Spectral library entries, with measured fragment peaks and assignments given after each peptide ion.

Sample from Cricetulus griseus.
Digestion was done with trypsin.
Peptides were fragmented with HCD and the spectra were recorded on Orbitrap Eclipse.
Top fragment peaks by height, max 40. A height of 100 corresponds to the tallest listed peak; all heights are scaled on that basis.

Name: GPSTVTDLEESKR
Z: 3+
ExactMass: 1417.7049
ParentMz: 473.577
masses: [127.087, 129.102, 136.076, 155.082, 173.129, 175.119, 189.087, 201.124, 240.135, 242.150, 270.145, 303.178, 381.212, 390.247, 402.222, 403.231, 438.725, 454.569, 464.220, 480.255, 489.249, 509.211, 519.290, 532.273, 538.784, 567.290, 589.308, 592.251, 606.299, 623.818, 632.823, 648.332, 661.316, 668.337, 705.336, 761.413, 816.368, 876.442, 977.489, 1076.557]
heights: [75, 26, 76, 47, 32, 40, 21, 26, 15, 31, 23, 14, 27, 22, 23, 18, 16, 29, 15, 27, 88, 17, 47, 28, 69, 63, 38, 21, 14, 19, 100, 64, 31, 61, 85, 40, 14, 53, 95, 18]
annotation: ["a2", null, null, "b2", "internal TV-CO", "y1", "internal ST", "internal TV", null, null, null, null, "y6 2+", "y3", null, null, "y7 2+", "y12 3+", null, null, "y8 2+", null, "y4", null, "y9 2+", null, "y10 2+", null, null, "y11-H2O 2+", "y11 2+", "y5", null, null, null, "y6", null, "y7", "y8", "y9"]
Certainty: secure, 99%

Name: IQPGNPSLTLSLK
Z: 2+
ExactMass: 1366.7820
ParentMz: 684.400
masses: [120.081, 125.182, 129.102, 131.118, 147.113, 155.082, 187.144, 208.097, 214.155, 215.139, 225.124, 233.165, 242.150, 261.160, 269.125, 287.099, 462.201, 555.317, 561.362, 563.829, 589.611, 600.280, 604.345, 618.853, 761.479, 778.365, 779.359, 780.427, 858.531, 883.912, 923.395, 944.517, 972.575, 1029.596, 1037.438, 1040.565, 1108.476, 1108.638, 1126.649, 1199.550]
heights: [5, 3, 4, 15, 3, 5, 3, 4, 3, 2, 13, 6, 30, 6, 18, 2, 4, 4, 4, 58, 3, 3, 3, 5, 3, 3, 6, 3, 31, 6, 13, 3, 6, 8, 3, 3, 6, 3, 100, 4]
annotation: [null, null, "y1-H2O", null, "y1", "internal PG", "internal LT-CO", null, "a2", "internal LT", "b2-NH3", null, "b2", null, "internal PGN", null, null, "y11-NH3 2+", "y5", "y11 2+", null, null, null, "y12-H2O 2+", "y7", null, null, null, "y8", null, null, null, "y9", "y10", null, null, null, "y11-H2O", "y11", null]
Certainty: secure, 99%

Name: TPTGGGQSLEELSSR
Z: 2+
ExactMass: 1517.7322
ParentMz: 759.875
masses: [129.102, 136.076, 147.113, 171.113, 175.119, 199.108, 201.124, 226.119, 300.156, 333.192, 349.184, 357.178, 414.200, 462.268, 514.263, 545.273, 591.310, 599.280, 651.819, 660.824, 700.342, 709.351, 710.396, 720.354, 722.395, 741.861, 750.869, 754.038, 754.371, 833.438, 920.470, 960.467, 1006.597, 1027.001, 1048.525, 1057.481, 1105.551, 1162.570, 1219.592, 1320.640]
heights: [18, 10, 12, 31, 26, 38, 8, 7, 8, 11, 21, 8, 8, 19, 8, 23, 21, 15, 14, 16, 9, 100, 7, 31, 10, 8, 53, 20, 17, 21, 47, 9, 8, 17, 13, 7, 26, 31, 74, 61]
annotation: [null, null, null, "a2", "y1", "b2", "internal SL", null, "b3", null, "y3", "b4", "b5", "y4", null, null, "y5", "b7", "y13-H2O 2+", "y13 2+", "y14-H2O 2+", "y14 2+", null, "y6", null, null, "precursor-H2O 2+", null, null, "y7", "y8", null, null, null, "y9", "b11", "y10", "y11", "y12", "y13"]
Certainty: secure, 99%

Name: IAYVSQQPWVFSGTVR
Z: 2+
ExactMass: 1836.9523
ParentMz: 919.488
masses: [168.065, 175.119, 185.128, 204.087, 216.098, 235.108, 235.144, 263.139, 303.171, 334.177, 344.157, 348.192, 382.209, 419.266, 432.257, 440.215, 447.261, 515.320, 519.290, 553.299, 644.339, 662.352, 666.358, 765.427, 790.410, 850.469, 951.507, 1032.565, 1048.559, 1085.622, 1159.594, 1163.178, 1176.618, 1186.671, 1288.652, 1304.676, 1374.684, 1391.709, 1490.778, 1491.780]
heights: [3, 6, 9, 9, 5, 3, 7, 5, 7, 3, 6, 31, 3, 8, 3, 3, 6, 6, 8, 3, 4, 3, 19, 6, 7, 4, 6, 3, 100, 9, 5, 4, 22, 3, 3, 10, 5, 35, 6, 7]
annotation: [null, "y1", "b2", null, "internal SQ", "internal AY", "internal YV-CO", "internal YV", null, "internal AYV", "internal SQQ", "b3", null, "a4", "y4", null, "b4", null, "y5", null, "b6-H2O", "b6", "y6", "y7", "b7", null, "y8", null, "y9", null, "y10-NH3", null, "y10", null, null, "y11", "y12-NH3", "y12", "y13", "y13 iso1"]
Certainty: secure, 99%